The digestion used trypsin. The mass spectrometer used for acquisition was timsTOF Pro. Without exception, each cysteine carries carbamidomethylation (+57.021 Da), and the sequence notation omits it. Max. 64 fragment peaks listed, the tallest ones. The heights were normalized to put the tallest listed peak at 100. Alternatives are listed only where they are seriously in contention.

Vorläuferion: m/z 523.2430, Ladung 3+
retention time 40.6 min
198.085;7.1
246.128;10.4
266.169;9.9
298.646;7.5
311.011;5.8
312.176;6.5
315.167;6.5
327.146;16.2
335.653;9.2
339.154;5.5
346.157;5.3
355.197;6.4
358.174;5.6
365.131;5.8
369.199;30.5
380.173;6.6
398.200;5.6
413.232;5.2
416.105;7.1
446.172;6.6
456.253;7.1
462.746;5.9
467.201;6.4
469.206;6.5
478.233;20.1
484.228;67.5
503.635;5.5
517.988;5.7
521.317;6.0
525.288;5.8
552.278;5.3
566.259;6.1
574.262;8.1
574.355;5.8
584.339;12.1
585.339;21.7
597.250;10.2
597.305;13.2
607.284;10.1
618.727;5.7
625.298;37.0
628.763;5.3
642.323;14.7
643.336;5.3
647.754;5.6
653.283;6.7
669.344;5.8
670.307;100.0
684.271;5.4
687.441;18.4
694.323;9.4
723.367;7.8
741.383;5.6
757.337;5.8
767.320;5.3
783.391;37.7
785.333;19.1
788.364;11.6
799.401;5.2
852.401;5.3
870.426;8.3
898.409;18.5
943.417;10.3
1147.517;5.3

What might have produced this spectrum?
KEYGFCLWDGHR
Reliability: 0.99

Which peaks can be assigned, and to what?
y5 (670.307); y4 (484.228); y6 (783.391); b5 (625.298); y3 (369.199); b4 (478.233); b6 (785.333); b7 (898.409); y5-NH3^2 (327.146); a5 (597.305); y7 (943.417); b5-H2O (607.284); y5^2 (335.653); y9^2 (574.262); y5-NH3 (653.283); y2 (312.176); y4-NH3 (467.201); int GFC (365.131); a6 (757.337); b6-H2O (767.320); b10^2 (628.763); y9 (1147.517)

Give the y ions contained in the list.
y2, y3, y4, y5, y6, y7 and y9.